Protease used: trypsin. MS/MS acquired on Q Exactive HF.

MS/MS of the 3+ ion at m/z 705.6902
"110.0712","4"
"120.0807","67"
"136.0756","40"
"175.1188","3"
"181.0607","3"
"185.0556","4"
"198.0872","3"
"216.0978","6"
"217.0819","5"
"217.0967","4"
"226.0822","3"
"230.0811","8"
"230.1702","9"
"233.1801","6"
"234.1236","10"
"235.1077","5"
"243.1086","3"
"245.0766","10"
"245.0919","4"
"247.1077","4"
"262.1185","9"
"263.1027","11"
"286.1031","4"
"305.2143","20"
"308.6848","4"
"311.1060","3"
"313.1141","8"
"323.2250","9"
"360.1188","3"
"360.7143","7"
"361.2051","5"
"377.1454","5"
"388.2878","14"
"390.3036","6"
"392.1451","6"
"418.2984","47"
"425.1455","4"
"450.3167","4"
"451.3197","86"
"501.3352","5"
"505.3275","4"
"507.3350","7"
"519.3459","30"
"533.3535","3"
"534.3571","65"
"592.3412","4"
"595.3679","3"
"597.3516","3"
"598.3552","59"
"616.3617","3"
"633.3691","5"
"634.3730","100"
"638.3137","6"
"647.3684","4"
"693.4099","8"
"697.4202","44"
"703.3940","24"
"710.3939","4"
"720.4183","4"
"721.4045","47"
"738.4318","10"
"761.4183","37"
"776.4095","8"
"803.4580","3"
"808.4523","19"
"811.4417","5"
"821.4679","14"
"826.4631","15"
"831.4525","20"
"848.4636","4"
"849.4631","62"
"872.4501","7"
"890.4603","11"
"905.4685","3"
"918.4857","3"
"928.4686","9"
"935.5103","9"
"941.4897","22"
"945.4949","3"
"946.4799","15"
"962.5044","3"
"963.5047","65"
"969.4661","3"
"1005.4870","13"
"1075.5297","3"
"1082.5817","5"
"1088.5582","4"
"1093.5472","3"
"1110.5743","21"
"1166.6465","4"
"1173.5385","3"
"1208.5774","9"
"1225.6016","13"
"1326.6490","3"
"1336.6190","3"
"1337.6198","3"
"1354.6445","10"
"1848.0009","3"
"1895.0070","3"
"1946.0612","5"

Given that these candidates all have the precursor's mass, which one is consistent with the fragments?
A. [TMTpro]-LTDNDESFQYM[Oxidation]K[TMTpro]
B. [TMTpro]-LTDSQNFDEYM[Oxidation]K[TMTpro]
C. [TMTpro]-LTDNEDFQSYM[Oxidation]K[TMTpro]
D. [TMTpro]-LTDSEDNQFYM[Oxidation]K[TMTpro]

Selected: B, [TMTpro]-LTDSQNFDEYM[Oxidation]K[TMTpro].

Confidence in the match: 99%
Assigned peaks:
y1 451.3197
y2 598.3552
y3 761.4183
y4 890.4603
y5 1005.4870
b1 418.2984
b2 519.3459
b3 634.3730
b4 721.4045
b5 849.4631
b6 963.5047
b7 1110.5743
b8 1225.6016
b9 1354.6445
y2-64 534.3571
y3-64 697.4202
y4-64 826.4631
y4-18 872.4501
y5-64 941.4897
y6-64 1088.5582
b2-18 501.3352
b3-18 616.3617
b4-18 703.3940
b5-18 831.4525
b6-18 945.4949
b6-17 946.4799
b7-17 1093.5472
b8-17 1208.5774
b9-17 1337.6198
a1 390.3036
a4 693.4099
a5 821.4679
a6 935.5103
a7 1082.5817
a9 1326.6490
int SQ-18 198.0872
int SQ 216.0978
int TD 217.0819
int NF-28 234.1236
int FD-28 235.1077
int QN 243.1086
int DE 245.0766
int NF 262.1185
int FD 263.1027
int YM[Oxidation] 311.1060
int NFD 377.1454
int FDE 392.1451
imm(F) 120.0807
imm(Y) 136.0756
intact tag 305.2143